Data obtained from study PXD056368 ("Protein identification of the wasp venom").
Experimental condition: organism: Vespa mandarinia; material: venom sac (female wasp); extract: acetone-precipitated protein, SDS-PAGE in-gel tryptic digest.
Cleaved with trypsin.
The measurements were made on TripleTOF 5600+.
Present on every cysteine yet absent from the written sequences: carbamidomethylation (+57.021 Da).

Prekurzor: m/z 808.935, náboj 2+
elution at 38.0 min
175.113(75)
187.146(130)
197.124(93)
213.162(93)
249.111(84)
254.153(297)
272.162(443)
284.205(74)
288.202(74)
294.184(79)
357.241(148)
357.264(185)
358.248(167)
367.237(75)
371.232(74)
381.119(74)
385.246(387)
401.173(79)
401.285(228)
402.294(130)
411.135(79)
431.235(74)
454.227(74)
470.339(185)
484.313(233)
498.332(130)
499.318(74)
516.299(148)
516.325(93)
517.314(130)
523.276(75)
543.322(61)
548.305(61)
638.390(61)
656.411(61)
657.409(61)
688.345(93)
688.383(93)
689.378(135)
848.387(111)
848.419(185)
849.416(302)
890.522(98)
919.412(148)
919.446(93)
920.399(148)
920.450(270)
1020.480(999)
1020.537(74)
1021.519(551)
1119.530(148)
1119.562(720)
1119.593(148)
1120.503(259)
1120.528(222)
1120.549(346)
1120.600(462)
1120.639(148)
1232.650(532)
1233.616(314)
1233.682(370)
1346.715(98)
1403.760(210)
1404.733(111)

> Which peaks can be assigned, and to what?
288.20 (y2 +IR) | 401.29 (y3 +I) | 848.39 (y7) | 919.45 (y8 +A) | 1020.48 (y9 +T) | 1119.56 (y10 +V) | 1232.65 (y11 +L) | 272.16 (b3 +ITG) | 385.25 (b4 +L) | 498.33 (b5 +L) | 254.15 (b3-H2O) | 367.24 (b4-H2O) | 187.15 (a2)

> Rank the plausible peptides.
ITGLLVTACGDDIIR
Match confidence: 99%

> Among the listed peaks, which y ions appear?
y2, y3, y7, y8, y9, y10 and y11.